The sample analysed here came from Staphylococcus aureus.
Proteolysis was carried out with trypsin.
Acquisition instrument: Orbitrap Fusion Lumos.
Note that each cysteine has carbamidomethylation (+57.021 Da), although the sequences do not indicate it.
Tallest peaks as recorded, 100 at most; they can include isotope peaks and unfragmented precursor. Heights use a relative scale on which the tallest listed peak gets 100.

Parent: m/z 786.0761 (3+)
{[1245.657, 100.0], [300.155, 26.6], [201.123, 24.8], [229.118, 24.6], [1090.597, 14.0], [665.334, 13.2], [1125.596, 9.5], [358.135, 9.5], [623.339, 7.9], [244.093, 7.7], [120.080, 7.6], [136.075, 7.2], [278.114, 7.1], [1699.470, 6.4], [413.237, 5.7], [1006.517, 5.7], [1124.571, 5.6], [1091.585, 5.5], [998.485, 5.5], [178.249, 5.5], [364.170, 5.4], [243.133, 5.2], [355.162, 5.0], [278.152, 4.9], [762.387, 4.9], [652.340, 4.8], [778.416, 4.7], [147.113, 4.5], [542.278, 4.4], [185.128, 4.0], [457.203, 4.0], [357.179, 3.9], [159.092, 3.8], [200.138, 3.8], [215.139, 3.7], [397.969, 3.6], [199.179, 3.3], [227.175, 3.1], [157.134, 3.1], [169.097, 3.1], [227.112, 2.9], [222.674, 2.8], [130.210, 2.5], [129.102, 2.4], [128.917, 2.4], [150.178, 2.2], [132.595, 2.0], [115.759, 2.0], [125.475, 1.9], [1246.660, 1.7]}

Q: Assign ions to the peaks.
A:
227.112 y2
364.170 y3
665.334 y6
778.416 y7
1006.517 y9
1245.657 y12
623.339 y12^2
229.118 b2
300.155 b3
413.237 b4
542.278 b5
998.485 b9
201.123 a2
157.134 int. IA-CO
169.097 int. PA
185.128 int. IA
199.179 int. LL-CO
215.139 int. TI
227.175 int. LL
243.133 int. LE
244.093 int. DQ
355.162 int. PAAD
358.135 int. DQN
457.203 int. VDQN
1246.660 y12 isotope

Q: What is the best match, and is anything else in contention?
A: DIALEVDQNIPAADLLSTIHAH, 0.99

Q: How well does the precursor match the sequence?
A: The theoretical value, m/z 786.0763, yields a relative error of -0.2 ppm.

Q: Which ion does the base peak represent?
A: Identity of m/z 1245.657: y12 - the last 12 residues (PAADLLSTIHAH), charge 1+.

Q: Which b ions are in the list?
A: b2, b3, b4, b5 and b9.